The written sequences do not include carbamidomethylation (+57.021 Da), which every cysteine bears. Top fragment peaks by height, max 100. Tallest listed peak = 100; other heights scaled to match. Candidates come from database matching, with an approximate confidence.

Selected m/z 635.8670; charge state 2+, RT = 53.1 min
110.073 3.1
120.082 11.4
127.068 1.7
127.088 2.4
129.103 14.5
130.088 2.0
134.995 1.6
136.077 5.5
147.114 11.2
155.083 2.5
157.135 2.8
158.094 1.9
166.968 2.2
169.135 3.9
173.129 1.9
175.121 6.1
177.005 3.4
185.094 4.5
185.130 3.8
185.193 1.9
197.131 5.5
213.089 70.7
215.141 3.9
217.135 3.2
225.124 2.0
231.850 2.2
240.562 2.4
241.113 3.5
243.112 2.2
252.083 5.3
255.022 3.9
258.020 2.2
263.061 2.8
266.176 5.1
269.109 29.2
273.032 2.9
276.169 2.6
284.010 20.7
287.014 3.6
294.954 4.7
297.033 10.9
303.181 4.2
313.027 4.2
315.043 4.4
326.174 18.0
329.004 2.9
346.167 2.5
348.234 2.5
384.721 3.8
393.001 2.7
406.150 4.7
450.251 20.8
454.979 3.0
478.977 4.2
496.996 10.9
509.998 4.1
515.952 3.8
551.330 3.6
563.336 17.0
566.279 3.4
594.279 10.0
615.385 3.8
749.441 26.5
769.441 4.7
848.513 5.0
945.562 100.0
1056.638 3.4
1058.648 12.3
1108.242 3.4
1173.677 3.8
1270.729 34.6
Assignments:
175.121: y1 +R
303.181: y3 +GA
450.251: y4 +F
563.336: y5 +I
749.441: y7 +SV
848.513: y8 +V
945.562: y9 +P
1058.648: y10 +I
1173.677: y11 +D
213.089: b2 +PD
326.174: b3 +I
158.094: y1-NH3
185.094: a2
1270.729: precursor
169.135: internal PV-CO
197.131: internal PV
120.082: immonium F
Possible identities: {"PDIPVSVIFGAR": "confident, 99%"}
Mods: none | Theoretical neutral mass: 1269.7081 Da | Precursor error: +8.9 ppm | Bond coverage: 9 of 11 | Neutral mass: 1269.719 Da

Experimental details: The sample is from Homo sapiens. Which fragmentation method? HCD.